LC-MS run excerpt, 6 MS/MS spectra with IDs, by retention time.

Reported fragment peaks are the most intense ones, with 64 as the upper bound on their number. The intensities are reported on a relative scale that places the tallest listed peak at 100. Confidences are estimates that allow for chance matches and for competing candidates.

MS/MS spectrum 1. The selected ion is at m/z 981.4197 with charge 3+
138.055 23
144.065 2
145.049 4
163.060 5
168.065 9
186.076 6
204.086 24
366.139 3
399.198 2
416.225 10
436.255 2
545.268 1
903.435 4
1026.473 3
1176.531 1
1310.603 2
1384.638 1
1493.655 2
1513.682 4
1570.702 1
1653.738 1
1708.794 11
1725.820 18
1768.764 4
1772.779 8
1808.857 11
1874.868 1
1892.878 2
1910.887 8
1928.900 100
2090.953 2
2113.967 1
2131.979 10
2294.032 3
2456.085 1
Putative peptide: (+304.21)-MN(+1216.42)GTDMNLEPGSR [0.90]
Bonds covered: 5 of 12
Protein match: Contactin-2 (Cntn2, P22063)
Marked peaks:
ion	m/z
ox HexNAc fragment	138.055
ox HexNAc fragment	144.065
ox HexNAc-2H2O	168.065
ox HexNAc-H2O	186.076
ox HexNAc	204.086
ox HexHexNAc	366.139
y4-NH3	399.198
y4	416.225
b1	436.255
y5	545.268
y8	903.435
y11	1176.531
b9	1310.603
Y0	1725.820
Y1	1928.900
Y2	2131.979
Y3	2294.032
Y4	2456.085

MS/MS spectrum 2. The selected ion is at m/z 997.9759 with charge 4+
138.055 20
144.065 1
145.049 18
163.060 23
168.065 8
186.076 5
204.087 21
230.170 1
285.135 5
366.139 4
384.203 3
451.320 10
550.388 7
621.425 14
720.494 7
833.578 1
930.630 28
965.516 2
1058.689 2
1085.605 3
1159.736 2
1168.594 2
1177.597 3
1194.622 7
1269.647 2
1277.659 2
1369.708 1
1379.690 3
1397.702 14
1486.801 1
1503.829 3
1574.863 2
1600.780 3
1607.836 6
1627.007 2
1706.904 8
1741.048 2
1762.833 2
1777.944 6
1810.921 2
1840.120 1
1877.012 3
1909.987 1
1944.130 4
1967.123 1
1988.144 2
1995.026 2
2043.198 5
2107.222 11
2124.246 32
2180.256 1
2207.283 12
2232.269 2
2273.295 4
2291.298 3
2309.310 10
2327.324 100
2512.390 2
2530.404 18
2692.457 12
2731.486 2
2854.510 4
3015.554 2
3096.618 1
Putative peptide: (+304.21)-FHVN(+1864.63)YTQPLVAVK(+304.21) [0.90]
Bonds covered: 8 of 12
Protein match: Sodium/potassium-transporting ATPase subunit beta-2 (Atp1b2, P13638)
Marked peaks:
ion	m/z
ox HexNAc fragment	138.055
ox HexNAc fragment	144.065
ox HexNAc-2H2O	168.065
ox HexNAc-H2O	186.076
ox HexNAc	204.087
ox HexHexNAc	366.139
y1	451.320
y2	550.388
y3	621.425
y4	720.494
y5	833.578
y6	930.630
b5	965.516
y7	1058.689
y8	1159.736
b7-NH3	1177.597
b7	1194.622
b10-NH3	1486.801
b10	1503.829
b11	1574.863
Y0	2124.246
Y1	2327.324
Y2	2530.404
Y3	2692.457
Y4	2854.510

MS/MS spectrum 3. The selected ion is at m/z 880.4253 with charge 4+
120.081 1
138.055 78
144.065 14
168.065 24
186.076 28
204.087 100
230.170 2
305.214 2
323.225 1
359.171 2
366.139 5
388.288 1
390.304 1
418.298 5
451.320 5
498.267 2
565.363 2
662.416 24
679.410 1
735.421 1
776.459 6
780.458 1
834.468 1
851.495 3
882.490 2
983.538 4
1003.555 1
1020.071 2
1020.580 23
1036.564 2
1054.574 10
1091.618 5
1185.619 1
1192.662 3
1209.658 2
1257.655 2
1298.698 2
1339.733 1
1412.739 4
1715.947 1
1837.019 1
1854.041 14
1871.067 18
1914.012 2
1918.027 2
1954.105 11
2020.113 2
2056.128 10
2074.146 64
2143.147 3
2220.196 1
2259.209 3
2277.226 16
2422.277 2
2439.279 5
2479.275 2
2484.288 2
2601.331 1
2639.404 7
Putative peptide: (+304.21)-IN(+1647.61)FTAPFNPNK(+304.21) [0.90]
Bonds covered: 9 of 10
Protein match: Metabotropic glutamate receptor 3 (Grm3, P31422)
Marked peaks:
ion	m/z
imm(F)	120.081
ox HexNAc fragment	138.055
ox HexNAc fragment	144.065
ox HexNAc-2H2O	168.065
ox HexNAc-H2O	186.076
ox HexNAc	204.087
whole tag	305.214
PFN internal	359.171
ox HexHexNAc	366.139
a1	390.304
b1	418.298
y1	451.320
y2	565.363
y3	662.416
b3	679.410
y4	776.459
b4	780.458
b5-NH3	834.468
b5	851.495
y6-NH3	1003.555
y6	1020.580
y7	1091.618
y8	1192.662
b8	1209.658
y9	1339.733
Y0	1871.067
Y1	2074.146
Y1+Fuc	2220.196
Y2	2277.226
Y3	2439.279
Y4	2601.331

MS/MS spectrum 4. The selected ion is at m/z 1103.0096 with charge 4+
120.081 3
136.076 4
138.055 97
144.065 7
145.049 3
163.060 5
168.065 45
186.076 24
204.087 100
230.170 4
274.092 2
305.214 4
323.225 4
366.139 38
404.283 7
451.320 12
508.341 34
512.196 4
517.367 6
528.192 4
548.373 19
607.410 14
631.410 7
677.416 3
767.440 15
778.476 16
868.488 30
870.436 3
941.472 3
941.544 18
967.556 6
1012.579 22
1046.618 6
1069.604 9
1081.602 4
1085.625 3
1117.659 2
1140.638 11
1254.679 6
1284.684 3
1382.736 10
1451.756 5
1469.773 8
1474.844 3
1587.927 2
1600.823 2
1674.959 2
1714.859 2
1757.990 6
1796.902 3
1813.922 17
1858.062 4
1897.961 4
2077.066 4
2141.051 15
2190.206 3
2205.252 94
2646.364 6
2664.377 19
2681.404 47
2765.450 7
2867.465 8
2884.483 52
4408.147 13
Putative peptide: (+304.21)-VINFYAGANQSMNVTC(+57.02)VGK(+304.21), carrying an N-glycan of composition HexNAc3Hex6Fuc1 (+1727.613 Da) at an undetermined site [0.90]
Marked peaks:
ion	m/z
imm(F)	120.081
imm(Y)	136.076
ox HexNAc fragment	138.055
ox HexNAc fragment	144.065
ox HexNAc-2H2O	168.065
ox HexNAc-H2O	186.076
ox HexNAc	204.087
whole tag	305.214
ox HexHexNAc	366.139
b1	404.283
y1	451.320
y2	508.341
ox HexHexNAcFuc	512.196
b2	517.367
ox Hex2HexNAc	528.192
y3	607.410
b3	631.410
y4	767.440
b4	778.476
y5	868.488
b5	941.544
y6	967.556
b6	1012.579
b7	1069.604
y7	1081.602
b8	1140.638
b9	1254.679
b10	1382.736
b11-H2O	1451.756
b11	1469.773
b12	1600.823
b13	1714.859
b14-NH3	1796.902
b14	1813.922
Y0	2681.404
Y1	2884.483

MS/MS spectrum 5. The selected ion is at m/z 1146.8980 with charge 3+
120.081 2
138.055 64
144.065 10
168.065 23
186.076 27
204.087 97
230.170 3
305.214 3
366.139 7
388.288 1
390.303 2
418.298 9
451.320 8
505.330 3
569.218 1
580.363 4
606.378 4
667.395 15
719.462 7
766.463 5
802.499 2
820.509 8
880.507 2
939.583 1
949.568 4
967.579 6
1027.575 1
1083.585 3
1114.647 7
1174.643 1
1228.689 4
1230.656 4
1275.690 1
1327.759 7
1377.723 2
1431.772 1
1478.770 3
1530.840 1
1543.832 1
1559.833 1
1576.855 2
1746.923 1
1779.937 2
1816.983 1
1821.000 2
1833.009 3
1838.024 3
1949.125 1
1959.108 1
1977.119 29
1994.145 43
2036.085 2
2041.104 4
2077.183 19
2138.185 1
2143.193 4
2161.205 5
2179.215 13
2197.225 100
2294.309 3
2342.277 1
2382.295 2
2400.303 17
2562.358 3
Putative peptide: (+304.21)-ISTLTFFNVSEK(+304.21) carrying about 1445 Da of N-glycan of unsettled composition [0.90]
Marked peaks:
ion	m/z
imm(F)	120.081
ox HexNAc fragment	138.055
ox HexNAc fragment	144.065
ox HexNAc-2H2O	168.065
ox HexNAc-H2O	186.076
ox HexNAc	204.087
whole tag	305.214
ox HexHexNAc	366.139
a1	390.303
b1	418.298
y1	451.320
b2	505.330
y2	580.363
b3	606.378
y3	667.395
b4	719.462
y4	766.463
b5-H2O	802.499
b5	820.509
y5	880.507
a6	939.583
b6-H2O	949.568
b6	967.579
y6	1027.575
b7	1114.647
y7	1174.643
b8	1228.689
y8	1275.690
b9	1327.759
b11	1543.832
y11-NH3	1559.833
y11	1576.855
Y0	1994.145
Y1	2197.225
Y2	2400.303
Y3	2562.358

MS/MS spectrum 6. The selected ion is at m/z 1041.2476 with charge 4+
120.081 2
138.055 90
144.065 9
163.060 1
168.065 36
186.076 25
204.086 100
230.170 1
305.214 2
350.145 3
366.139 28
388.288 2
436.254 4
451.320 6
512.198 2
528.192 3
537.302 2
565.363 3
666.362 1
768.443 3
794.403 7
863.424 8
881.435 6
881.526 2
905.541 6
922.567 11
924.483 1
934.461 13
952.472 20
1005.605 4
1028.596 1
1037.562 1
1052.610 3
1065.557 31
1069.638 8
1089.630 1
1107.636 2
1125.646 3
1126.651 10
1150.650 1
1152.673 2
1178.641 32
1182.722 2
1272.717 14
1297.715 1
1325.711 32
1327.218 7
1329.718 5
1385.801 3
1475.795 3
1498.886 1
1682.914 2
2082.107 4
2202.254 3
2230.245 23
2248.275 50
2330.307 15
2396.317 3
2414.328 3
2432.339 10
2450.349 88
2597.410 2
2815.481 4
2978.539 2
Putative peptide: (+304.21)-MTQESALIFPFLNK(+304.21) carrying about 1915 Da of N-glycan of unsettled composition [0.90]
Marked peaks:
ion	m/z
imm(F)	120.081
ox HexNAc fragment	138.055
ox HexNAc fragment	144.065
ox HexNAc-2H2O	168.065
ox HexNAc-H2O	186.076
ox HexNAc	204.086
whole tag	305.214
ox HexHexNAc	366.139
b1	436.254
y1	451.320
ox HexHexNAcFuc	512.198
ox Hex2HexNAc	528.192
b2	537.302
y2	565.363
b4	794.403
b5-H2O	863.424
b5	881.435
y5-NH3	905.541
y5	922.567
a6	924.483
b6-H2O	934.461
b6	952.472
a7	1037.562
y6-NH3	1052.610
b7	1065.557
y6	1069.638
a8	1150.650
b8	1178.641
y7	1182.722
a9	1297.715
b9	1325.711
Y2^2	1327.218
b12	1682.914
Y1	2450.349
Y3	2815.481

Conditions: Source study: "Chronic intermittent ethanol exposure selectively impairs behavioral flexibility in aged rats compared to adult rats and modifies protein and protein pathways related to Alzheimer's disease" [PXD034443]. The sample was prepared from Rattus norvegicus. Enzyme: trypsin. These spectra were measured on Q Exactive HF.